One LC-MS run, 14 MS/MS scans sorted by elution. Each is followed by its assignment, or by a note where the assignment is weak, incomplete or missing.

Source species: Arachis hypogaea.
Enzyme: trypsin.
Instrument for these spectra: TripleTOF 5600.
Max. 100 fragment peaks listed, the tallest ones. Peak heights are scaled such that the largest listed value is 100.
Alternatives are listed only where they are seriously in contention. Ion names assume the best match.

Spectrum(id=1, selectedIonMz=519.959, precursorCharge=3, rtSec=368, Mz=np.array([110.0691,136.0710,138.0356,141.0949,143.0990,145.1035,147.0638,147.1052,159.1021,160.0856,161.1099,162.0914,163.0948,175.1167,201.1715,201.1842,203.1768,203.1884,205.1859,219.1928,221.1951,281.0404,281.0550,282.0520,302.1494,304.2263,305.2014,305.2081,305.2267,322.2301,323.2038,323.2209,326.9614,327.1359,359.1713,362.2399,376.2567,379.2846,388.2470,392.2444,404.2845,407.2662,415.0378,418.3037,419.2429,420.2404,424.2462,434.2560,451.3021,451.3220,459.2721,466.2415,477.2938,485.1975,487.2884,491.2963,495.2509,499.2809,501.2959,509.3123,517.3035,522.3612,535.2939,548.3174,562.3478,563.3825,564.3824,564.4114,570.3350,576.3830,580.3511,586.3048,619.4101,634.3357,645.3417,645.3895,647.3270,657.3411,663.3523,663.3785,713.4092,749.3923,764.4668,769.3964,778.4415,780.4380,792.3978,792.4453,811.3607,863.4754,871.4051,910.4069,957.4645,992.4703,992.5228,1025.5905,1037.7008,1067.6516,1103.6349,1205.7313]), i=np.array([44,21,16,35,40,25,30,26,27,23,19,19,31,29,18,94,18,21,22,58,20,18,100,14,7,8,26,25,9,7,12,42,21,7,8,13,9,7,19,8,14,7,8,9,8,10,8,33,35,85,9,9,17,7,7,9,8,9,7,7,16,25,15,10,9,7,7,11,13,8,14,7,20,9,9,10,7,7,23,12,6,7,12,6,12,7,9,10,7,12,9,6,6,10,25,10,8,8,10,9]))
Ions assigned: intact tag = 305.2081; b1 = 434.2560; y1 = 451.3220; b2 = 535.2939; y2 = 564.4114; b3-H2O = 645.3417; b3 = 663.3523; y4 = 764.4668; b4 = 792.3978; b6 = 992.4703
Sequence: (itraq8)-ETQEAEIK(itraq8) selected as M+2 [leaning, 65%]

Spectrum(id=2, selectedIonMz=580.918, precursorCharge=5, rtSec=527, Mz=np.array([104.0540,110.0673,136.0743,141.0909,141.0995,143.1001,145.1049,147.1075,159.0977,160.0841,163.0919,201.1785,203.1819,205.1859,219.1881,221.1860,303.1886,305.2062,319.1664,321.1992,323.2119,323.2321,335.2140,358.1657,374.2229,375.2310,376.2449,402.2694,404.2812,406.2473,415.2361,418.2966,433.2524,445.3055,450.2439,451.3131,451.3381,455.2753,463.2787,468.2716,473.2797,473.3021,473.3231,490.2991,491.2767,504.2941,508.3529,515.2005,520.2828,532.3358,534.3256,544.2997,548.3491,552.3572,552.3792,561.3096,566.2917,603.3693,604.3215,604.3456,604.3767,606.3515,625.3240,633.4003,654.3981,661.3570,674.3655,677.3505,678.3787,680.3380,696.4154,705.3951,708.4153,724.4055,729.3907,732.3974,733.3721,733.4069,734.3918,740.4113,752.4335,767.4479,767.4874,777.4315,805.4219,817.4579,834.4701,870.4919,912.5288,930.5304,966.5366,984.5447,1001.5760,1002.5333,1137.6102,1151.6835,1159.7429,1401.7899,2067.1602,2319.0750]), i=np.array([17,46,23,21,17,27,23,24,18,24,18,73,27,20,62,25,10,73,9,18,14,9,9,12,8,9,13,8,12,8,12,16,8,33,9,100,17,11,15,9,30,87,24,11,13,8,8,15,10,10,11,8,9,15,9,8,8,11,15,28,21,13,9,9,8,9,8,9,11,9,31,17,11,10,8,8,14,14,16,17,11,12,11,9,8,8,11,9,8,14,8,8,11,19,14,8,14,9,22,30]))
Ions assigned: imm. M = 104.0540; imm. Y = 136.0743; y5-H2O++ = 375.2310; b1 = 402.2694; a2 = 445.3055; y1 = 451.3131; b2 = 473.3021; y2 = 552.3572; b3 = 604.3456; y9-H2O++ = 625.3240; y4 = 696.4154; b4 = 733.3721; y5 = 767.4479; b10++ = 817.4579; y6 = 930.5304; y7-NH3 = 984.5447; y7 = 1001.5760; y14 = 2067.1602
Sequence: (itraq8)-PAMETPVGNK(itraq8)HEAYAGSTK(itraq8) [confident, 99%]

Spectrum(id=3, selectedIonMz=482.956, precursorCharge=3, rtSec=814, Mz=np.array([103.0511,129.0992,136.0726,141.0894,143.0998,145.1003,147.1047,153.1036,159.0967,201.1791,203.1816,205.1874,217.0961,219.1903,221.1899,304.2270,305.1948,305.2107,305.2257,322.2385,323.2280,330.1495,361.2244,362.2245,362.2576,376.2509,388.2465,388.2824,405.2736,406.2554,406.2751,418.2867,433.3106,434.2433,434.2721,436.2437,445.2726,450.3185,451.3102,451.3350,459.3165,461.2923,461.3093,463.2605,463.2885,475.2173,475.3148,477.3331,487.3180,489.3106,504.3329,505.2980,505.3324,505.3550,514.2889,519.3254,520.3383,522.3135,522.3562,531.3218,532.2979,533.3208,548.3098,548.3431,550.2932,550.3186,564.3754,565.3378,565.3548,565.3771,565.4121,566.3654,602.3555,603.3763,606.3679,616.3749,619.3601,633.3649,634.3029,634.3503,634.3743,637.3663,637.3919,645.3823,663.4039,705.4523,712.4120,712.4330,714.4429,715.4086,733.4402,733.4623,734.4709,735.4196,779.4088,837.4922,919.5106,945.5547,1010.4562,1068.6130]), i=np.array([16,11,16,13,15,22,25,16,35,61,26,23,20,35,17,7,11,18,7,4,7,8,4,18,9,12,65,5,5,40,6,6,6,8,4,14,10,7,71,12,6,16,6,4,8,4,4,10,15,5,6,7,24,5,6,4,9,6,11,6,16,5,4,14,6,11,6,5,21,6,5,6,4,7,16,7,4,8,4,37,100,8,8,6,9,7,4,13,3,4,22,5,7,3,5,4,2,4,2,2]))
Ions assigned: intact tag = 305.2107; b1 = 406.2554; y1-H2O = 433.3106; y1 = 451.3102; a2 = 477.3331; b2-H2O = 487.3180; b2 = 505.3324; y2-NH3 = 548.3431; y2 = 565.3548; a3 = 606.3679; b3 = 634.3743; y3 = 712.4330; b4 = 733.4402
Sequence: (itraq8)-TVEVFNK(itraq8) selected as M+2 [confident, 99%]

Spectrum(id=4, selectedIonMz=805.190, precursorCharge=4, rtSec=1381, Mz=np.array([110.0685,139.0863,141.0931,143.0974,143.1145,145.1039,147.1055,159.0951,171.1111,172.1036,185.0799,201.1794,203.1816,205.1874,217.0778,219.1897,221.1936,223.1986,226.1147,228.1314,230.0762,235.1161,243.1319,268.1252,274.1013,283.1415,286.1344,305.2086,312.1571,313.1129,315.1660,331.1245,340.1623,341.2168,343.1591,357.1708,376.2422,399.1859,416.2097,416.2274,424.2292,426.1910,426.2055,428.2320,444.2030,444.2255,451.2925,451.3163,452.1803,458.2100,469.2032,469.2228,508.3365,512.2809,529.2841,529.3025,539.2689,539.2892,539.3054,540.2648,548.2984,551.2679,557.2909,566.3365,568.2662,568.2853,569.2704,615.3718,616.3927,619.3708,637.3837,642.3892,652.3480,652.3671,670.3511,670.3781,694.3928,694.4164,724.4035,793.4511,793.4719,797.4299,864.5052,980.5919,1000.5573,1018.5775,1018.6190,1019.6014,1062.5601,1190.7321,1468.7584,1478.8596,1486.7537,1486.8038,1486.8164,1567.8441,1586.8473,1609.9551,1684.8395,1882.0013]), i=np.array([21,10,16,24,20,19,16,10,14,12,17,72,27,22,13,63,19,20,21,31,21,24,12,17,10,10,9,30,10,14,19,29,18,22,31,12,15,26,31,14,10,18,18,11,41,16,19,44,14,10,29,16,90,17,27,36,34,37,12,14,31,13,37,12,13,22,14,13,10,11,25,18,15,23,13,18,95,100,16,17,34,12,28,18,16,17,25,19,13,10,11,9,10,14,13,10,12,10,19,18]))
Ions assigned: b2 = 217.0778; int. GGI = 228.1314; int. DGG = 230.0762; b3 = 274.1013; int. PQG = 283.1415; intact tag = 305.2086; b4-H2O = 313.1129; b4 = 331.1245; int. PQGG = 340.1623; int. GGIL = 341.2168; int. DGGI = 343.1591; a5 = 416.2097; b5-H2O = 426.2055; b5 = 444.2030; y1 = 451.3163; int. PQGGE = 469.2032; y2 = 508.3365; b6-H2O = 539.2892; b6 = 557.2909; int. PQGGEV = 568.2662; y3-H2O = 619.3708; y3 = 637.3837; b7-H2O = 652.3671; b7 = 670.3781; y4 = 694.3928; y5 = 793.4719; y6 = 864.5052
Sequence: TDGGILLPSTAQTK(itraq8)PQGGEVVAVGEGK(itraq8) [fairly confident, 90%]

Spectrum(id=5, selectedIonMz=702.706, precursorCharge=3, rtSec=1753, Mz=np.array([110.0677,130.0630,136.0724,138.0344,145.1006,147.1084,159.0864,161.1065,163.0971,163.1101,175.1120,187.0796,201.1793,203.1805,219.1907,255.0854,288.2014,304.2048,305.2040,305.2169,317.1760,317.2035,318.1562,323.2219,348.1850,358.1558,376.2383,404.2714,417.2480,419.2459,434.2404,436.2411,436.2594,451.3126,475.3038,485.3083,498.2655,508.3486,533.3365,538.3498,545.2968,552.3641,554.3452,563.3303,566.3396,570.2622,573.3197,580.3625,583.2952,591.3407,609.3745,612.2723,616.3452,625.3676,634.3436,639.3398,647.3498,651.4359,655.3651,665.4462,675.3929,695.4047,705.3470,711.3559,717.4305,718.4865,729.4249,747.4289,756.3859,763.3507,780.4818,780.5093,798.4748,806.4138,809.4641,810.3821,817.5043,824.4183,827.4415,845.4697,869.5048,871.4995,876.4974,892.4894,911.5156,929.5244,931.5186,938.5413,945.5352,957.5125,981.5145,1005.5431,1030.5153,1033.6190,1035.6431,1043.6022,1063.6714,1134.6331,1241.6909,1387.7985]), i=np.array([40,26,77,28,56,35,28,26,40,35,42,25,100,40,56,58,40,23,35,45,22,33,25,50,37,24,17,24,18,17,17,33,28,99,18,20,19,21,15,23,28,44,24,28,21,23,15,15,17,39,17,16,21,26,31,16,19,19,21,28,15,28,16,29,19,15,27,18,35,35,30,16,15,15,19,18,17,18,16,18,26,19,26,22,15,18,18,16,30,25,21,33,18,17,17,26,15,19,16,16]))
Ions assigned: b1 = 436.2594; y1 = 451.3126; y2 = 552.3641; b3-H2O = 616.3452; b3 = 634.3436; y3 = 665.4462; b4-H2O = 729.4249; b4 = 747.4289; y4 = 780.4818; y12-NH3++ = 827.4415; b5 = 876.4974; y6 = 938.5413
Sequence: (itraq8)-MPTLEEYGTN(deam)LTK(itraq8) [fairly confident, 90%]

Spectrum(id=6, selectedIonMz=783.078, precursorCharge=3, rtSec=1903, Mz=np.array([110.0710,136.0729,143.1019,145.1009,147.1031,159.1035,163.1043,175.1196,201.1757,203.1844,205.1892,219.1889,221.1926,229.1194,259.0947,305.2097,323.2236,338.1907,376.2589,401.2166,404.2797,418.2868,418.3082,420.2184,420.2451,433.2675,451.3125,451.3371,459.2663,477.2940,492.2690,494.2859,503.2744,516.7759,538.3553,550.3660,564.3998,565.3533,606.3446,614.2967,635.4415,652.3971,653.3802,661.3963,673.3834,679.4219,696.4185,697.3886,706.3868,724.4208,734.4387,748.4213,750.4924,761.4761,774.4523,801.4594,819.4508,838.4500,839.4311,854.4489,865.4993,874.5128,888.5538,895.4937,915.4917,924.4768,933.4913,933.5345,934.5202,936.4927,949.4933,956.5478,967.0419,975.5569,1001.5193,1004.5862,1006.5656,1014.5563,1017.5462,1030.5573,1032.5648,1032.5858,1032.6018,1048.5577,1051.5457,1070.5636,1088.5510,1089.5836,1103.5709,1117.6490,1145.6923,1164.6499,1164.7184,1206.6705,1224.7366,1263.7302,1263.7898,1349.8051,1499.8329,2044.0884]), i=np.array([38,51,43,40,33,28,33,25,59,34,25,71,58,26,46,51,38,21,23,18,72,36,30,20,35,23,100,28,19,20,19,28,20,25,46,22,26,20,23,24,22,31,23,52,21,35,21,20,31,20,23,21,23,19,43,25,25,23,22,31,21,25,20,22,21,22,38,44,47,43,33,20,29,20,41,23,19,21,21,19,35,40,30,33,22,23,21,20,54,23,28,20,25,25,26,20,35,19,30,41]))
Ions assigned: imm. Y = 136.0729; y5++ = 420.2184; b1 = 420.2451; y1 = 451.3125; y2 = 538.3553; y3 = 653.3802; y4 = 724.4208; b5 = 819.4508; y5 = 839.4311; b6-H2O = 915.4917; b6 = 933.4913; b7-H2O = 1014.5563; b7 = 1032.5648; y7 = 1103.5709
Sequence: (itraq8)-N(deam)GQTLNVLVTYDAN(deam)SK(itraq8) [confident, 99%]

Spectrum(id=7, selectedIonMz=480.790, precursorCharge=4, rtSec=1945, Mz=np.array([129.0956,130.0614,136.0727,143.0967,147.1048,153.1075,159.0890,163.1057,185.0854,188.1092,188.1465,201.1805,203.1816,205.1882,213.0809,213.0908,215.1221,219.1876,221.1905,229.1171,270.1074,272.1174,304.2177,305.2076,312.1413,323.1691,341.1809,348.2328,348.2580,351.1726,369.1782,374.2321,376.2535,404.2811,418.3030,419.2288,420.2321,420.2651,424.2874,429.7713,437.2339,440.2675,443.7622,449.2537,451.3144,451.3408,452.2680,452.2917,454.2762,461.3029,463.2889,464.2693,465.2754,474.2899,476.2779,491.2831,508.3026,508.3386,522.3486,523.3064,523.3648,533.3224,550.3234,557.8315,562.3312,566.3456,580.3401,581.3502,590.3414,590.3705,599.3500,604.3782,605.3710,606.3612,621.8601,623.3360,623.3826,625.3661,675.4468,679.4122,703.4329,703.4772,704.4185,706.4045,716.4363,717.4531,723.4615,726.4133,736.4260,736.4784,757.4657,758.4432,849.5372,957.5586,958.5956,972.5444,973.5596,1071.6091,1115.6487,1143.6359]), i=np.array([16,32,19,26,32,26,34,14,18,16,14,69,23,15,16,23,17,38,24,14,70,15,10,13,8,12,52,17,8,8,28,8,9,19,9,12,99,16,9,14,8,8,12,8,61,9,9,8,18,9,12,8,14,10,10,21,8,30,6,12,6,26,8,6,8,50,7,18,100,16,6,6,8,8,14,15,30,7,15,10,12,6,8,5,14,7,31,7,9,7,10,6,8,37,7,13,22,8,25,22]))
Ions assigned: b1 = 420.2321; y1 = 451.3144; prec-NH3++++ = 476.2779; y2 = 508.3386; b2 = 533.3224; b3 = 590.3414; b4 = 703.4329; y4-H2O = 717.4531; b7 = 972.5444; b8 = 1071.6091
Sequence: (itraq8)-DIGIPDGVLINGK(itraq8) selected as M+1 [tentative, 45%] / (itraq8)-DLGIPDGVLINGK(itraq8) selected as M+1 [tentative, 45%] / (itraq8)-DIGIPDGVLIN(deam)GK(itraq8) [doubtful, 10%]

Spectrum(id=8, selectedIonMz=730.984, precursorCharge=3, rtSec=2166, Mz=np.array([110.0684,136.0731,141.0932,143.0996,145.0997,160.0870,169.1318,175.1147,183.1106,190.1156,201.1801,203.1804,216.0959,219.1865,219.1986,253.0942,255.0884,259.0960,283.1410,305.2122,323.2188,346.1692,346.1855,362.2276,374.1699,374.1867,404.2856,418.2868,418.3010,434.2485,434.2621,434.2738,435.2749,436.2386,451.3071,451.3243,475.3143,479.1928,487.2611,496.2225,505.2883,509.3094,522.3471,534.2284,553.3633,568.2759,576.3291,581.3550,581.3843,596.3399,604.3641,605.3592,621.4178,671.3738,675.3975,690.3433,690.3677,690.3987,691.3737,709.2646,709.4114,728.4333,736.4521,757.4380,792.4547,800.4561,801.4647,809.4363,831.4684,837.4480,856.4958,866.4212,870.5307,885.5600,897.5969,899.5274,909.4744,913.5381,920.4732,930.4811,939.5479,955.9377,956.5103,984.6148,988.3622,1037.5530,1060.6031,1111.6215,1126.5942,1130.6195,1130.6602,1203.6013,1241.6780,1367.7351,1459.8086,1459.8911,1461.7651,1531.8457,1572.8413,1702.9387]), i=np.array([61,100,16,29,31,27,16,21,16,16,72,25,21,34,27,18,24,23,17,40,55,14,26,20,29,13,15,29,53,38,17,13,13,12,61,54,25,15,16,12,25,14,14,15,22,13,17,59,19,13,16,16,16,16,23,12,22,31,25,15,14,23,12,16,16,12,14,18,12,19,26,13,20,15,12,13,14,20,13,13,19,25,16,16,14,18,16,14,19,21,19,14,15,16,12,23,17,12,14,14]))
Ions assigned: imm. H = 110.0684; imm. Y = 136.0731; intact tag = 305.2122; b1 = 418.3010; a2 = 553.3633; b2 = 581.3550; b3 = 728.4333; b4 = 856.4958; b5-H2O = 939.5479; b13++ = 955.9377; y8 = 988.3622; b7 = 1203.6013
Sequence: (itraq8)-LYFQTMDPDHEDNFD [tentative, 50%]

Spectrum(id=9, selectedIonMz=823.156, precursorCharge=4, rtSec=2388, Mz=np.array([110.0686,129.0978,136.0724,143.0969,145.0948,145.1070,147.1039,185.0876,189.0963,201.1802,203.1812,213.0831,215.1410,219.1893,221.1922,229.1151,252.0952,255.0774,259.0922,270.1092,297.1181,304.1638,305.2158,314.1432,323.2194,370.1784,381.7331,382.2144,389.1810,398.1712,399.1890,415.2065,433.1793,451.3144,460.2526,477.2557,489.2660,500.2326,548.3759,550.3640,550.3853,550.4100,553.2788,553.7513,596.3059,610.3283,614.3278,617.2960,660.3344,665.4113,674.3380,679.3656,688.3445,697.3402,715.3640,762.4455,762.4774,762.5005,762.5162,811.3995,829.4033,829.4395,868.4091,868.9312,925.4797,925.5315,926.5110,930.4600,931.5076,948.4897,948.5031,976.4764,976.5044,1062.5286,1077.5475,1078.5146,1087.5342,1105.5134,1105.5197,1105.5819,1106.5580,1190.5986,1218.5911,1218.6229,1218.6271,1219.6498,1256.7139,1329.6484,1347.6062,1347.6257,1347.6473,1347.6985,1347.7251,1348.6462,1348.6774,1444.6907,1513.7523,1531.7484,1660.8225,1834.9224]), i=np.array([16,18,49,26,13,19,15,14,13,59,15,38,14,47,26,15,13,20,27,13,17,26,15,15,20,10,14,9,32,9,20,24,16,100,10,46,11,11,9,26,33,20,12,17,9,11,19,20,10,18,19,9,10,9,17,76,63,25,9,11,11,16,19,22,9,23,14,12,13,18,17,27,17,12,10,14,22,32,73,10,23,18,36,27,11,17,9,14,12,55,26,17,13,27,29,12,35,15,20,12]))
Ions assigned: imm. H = 110.0686; int. FGV = 304.1638; y4++ = 381.7331; int. PSFG = 389.1810; b5++ = 415.2065; y1 = 451.3144; b2 = 477.2557; y2 = 550.3853; b3-H2O = 596.3059; b3 = 614.3278; y3 = 665.4113; b9++ = 674.3380; b4 = 715.3640; y4 = 762.4774; b5-H2O = 811.3995; b5 = 829.4033; b13++ = 868.4091; y5 = 925.5315; b6 = 976.4764; b7 = 1105.5197; b8 = 1218.5911; b9-H2O = 1329.6484; b9 = 1347.6473; b9 isotope = 1348.6462; b10 = 1444.6907; b11-H2O = 1513.7523; b11 = 1531.7484; b12-H2O = 1660.8225; b14 = 1834.9224
Sequence: (itraq8)-GDHTNFEIEPSFGVEASELYPDVK(itraq8) selected as M+1 [leaning, 80%]

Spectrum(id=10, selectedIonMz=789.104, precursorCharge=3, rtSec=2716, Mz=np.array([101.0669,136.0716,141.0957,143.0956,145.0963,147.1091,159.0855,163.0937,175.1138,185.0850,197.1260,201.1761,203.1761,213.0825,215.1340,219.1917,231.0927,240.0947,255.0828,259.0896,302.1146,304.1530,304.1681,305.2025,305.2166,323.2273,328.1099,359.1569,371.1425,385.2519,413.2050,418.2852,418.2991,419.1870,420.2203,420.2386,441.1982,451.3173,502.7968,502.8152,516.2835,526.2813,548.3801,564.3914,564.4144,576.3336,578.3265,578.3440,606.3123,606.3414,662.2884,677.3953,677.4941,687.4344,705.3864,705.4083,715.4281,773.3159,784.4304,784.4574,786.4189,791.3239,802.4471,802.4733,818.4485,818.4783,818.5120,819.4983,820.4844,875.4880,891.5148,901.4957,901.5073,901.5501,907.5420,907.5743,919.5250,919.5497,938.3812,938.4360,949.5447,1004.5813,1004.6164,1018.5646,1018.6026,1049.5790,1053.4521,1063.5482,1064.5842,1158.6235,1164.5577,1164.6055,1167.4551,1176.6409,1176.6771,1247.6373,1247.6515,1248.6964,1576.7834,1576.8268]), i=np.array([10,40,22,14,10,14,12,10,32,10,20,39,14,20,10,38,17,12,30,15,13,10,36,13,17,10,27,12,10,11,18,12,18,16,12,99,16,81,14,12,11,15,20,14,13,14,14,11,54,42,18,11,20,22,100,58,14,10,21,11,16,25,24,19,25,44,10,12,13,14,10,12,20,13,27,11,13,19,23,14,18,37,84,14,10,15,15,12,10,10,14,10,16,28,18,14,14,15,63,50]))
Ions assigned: int. TEQ = 359.1569; b1 = 420.2386; int. LPN(deam)D = 441.1982; y1 = 451.3173; y6++ = 502.7968; y2 = 564.3914; a2 = 578.3265; b2 = 606.3123; a3 = 677.3953; y3 = 677.4941; b3 = 705.3864; b4 = 818.4783; b5-H2O = 901.5073; y5 = 907.5420; b5 = 919.5250; y6 = 1004.5813; b7-H2O = 1158.6235; b7 = 1176.6409; b8 = 1247.6515
Sequence: (itraq8)-DWVLTEQALPN(deam)DLLK(itraq8) selected as M+1 [fairly confident, 90%]

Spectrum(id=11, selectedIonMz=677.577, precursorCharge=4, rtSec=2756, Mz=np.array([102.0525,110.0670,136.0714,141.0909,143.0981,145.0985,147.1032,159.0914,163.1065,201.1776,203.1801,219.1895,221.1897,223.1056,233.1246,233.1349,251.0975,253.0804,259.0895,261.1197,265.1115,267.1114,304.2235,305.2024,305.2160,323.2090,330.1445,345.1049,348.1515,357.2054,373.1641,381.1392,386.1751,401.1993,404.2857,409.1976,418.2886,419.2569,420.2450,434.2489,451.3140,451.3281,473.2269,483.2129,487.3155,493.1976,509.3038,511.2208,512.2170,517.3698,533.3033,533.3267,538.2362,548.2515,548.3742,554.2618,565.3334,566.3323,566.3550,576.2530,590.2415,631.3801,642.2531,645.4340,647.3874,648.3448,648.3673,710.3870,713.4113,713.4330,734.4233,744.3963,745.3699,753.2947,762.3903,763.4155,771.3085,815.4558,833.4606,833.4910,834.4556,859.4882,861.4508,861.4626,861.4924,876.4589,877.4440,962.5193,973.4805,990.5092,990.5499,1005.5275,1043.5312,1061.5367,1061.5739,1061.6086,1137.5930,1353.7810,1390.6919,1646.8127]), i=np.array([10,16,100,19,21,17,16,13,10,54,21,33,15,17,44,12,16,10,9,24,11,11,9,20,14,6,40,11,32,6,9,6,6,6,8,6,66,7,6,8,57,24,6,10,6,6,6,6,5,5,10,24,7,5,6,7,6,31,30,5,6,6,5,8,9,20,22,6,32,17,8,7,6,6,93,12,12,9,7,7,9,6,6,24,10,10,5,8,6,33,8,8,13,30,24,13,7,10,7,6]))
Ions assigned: int. PYS-H2O = 330.1445; int. N(deam)DN = 345.1049; int. PYS = 348.1515; y3++ = 357.2054; b1 = 418.2886; y1 = 451.3140; int. PYSY = 511.2208; b2 = 533.3267; y2 = 566.3550; int. PYSYM = 642.2531; b3 = 648.3448; y3 = 713.4113; b4-H2O = 744.3963; b4-NH3 = 745.3699; b4 = 762.3903; a5 = 833.4606; b5 = 861.4626; y13++ = 973.4805; b6 = 990.5092; y5 = 1005.5275; b7-H2O = 1043.5312; b7 = 1061.5367; b10-H2O = 1390.6919
Sequence: (itraq8)-IN(deam)DNVEAPYSYMEYFDK(itraq8) [confident, 98%]

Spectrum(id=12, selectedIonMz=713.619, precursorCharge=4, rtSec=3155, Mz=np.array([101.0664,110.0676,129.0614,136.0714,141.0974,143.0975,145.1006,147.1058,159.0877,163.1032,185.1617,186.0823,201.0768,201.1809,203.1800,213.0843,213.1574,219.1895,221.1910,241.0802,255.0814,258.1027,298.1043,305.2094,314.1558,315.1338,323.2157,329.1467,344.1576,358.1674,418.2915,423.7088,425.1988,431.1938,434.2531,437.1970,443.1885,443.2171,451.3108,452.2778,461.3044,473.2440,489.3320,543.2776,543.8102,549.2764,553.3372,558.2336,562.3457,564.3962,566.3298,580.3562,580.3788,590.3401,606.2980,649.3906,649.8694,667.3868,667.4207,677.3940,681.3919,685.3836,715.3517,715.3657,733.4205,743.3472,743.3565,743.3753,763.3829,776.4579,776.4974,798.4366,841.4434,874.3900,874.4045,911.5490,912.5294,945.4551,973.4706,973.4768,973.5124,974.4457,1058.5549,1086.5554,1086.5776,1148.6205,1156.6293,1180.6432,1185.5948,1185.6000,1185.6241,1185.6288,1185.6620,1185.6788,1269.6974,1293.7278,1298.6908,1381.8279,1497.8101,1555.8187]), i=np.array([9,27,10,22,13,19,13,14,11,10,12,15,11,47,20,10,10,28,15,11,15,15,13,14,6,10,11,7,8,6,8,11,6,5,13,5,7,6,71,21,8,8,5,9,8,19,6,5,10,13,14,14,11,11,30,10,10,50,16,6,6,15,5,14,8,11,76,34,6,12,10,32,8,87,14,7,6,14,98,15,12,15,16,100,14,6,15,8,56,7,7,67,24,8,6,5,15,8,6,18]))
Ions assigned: intact tag = 305.2094; int. AEGA = 329.1467; int. GHMV = 425.1988; b1 = 434.2531; y1 = 451.3108; b2 = 549.2764; y2-H2O = 562.3457; y2 = 580.3562; b3 = 606.2980; y3-H2O = 649.3906; b9++ = 649.8694; y3 = 667.3868; b10++ = 685.3836; a4 = 715.3657; b4 = 743.3565; y4 = 798.4366; b5 = 874.4045; b6 = 973.4706; a7 = 1058.5549; b7 = 1086.5554; b8 = 1185.6241; b9 = 1298.6908; b12 = 1555.8187
Sequence: (itraq8)-EN(deam)GHMVIVIAEGAGQELMSEK(itraq8) [confident, 99%]

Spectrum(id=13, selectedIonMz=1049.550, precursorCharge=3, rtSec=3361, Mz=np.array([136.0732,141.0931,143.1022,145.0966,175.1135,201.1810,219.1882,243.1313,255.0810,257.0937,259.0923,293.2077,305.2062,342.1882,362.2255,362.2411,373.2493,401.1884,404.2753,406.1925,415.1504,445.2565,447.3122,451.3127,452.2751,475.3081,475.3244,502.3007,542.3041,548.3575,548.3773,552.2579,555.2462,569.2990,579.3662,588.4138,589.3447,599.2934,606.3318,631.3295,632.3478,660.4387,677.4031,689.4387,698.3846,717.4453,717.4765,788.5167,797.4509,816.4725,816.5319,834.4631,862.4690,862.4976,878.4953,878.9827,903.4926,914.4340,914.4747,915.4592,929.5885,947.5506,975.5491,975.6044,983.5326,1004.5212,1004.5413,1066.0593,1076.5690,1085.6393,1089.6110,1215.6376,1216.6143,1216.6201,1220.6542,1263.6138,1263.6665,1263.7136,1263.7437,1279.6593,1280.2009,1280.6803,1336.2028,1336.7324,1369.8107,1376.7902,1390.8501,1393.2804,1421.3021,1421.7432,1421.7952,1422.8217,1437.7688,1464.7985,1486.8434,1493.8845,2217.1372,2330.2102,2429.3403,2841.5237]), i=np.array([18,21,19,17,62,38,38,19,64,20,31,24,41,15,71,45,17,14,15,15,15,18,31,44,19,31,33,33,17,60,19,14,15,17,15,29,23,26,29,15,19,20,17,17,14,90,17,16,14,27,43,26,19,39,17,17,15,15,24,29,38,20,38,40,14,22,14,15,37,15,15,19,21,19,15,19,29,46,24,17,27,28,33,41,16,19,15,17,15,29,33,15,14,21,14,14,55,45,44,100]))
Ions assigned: imm. Y = 136.0732; b1 = 362.2411; y3 = 373.2493; b2 = 475.3244; y4 = 502.3007; b3 = 588.4138; y5 = 631.3295; y11-NH3++ = 632.3478; b4 = 717.4453; y8 = 914.4747; b6 = 929.5885; b8-H2O = 1085.6393; y22++ = 1215.6376; y11-NH3 = 1263.6665; y11 = 1280.6803
Sequence: (itraq8)-GLLEVLSSASEYAQ(deam)LPIRPGEEEVVR [tentative, 50%] / (itraq8)-GLLEVLSSASEYAQLPIRPGEEEVVR selected as M+1 [doubtful, 30%]

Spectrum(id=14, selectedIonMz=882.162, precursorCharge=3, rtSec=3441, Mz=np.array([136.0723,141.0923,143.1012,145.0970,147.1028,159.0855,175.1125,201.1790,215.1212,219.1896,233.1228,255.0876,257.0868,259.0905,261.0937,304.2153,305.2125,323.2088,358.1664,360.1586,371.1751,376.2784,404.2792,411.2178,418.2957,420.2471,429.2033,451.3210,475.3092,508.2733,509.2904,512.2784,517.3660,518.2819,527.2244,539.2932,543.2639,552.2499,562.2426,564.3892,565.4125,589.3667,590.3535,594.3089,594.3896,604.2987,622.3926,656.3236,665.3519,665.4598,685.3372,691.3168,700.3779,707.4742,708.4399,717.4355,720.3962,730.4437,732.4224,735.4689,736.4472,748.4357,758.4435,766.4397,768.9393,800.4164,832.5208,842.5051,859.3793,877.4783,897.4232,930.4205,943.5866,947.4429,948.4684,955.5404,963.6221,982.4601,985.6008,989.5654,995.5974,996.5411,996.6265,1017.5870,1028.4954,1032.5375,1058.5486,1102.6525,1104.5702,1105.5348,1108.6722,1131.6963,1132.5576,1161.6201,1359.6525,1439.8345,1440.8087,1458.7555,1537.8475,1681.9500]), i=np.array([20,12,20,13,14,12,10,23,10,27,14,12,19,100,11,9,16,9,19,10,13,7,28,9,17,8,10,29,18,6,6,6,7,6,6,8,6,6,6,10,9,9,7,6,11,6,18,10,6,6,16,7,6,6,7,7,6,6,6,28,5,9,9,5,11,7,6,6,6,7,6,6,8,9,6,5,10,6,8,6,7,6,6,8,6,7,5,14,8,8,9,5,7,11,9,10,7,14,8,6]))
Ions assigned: intact tag = 305.2125; b1 = 418.2957; y1 = 451.3210; b2 = 475.3092; a3 = 594.3896; b3 = 622.3926; a4 = 707.4742; y11++ = 720.3962; b4 = 735.4689; y12++ = 768.9393; b5 = 832.5208; y15++ = 955.5404; y7 = 963.6221; b6 = 995.5974; b7 = 1108.6722
Sequence: (itraq8)-LGFLPYLPPVEEAAISGLK(itraq8) with a sodium ion in place of a proton (+21.982 Da); the site is not settled [fairly confident, 90%]